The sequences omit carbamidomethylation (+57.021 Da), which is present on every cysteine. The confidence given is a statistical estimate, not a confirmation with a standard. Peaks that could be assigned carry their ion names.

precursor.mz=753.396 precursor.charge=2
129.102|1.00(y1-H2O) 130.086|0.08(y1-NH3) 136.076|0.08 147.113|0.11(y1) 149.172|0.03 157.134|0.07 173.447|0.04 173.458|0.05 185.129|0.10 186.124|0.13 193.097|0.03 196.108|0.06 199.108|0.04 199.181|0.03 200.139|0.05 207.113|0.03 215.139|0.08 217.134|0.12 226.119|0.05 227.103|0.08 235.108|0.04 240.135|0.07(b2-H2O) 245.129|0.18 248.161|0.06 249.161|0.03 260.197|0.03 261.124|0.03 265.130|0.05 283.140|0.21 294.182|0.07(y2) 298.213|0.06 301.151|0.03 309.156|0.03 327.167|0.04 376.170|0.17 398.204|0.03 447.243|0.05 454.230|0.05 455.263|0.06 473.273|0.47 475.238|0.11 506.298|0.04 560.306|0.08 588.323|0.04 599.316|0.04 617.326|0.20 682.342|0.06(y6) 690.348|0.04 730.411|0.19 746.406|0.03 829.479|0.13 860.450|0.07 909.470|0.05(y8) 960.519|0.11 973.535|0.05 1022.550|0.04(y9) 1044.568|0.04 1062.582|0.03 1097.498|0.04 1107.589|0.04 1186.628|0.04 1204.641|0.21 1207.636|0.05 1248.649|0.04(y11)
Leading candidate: KEPEINITATDFK
ID confidence: good
Calculated monoisotopic mass: 1504.7773 Da
Intensity explained: 26%
Cleavages seen: 6 of 12
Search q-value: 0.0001
From protein: Uncharacterized protein (HMPREF0397_0940, D5RCK5)
Precursor neutral mass: 1504.777 Da
Residues the ladder does not order: K1-E2, P3-E4, N6-I7, T8-D11
Probably co-isolated: DGKPFMVLGSPGATK [z=2] - 248.161 [y2], 301.151 [b3], 398.204 [b4], 473.273 [y5], 560.306 [y6], 617.326 [y7], 730.411 [y8], 829.479 [y9], 960.519 [y10], 1107.589 [y11], 1204.641 [y12]

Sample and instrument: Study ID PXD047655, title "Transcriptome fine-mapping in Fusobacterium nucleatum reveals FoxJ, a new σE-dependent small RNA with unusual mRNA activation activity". Sample: Fusobacterium nucleatum subsp. nucleatum ATCC 23726. The protein sample was treated with trypsin for digestion. The spectra come from Orbitrap Fusion, and fragmentation was by HCD.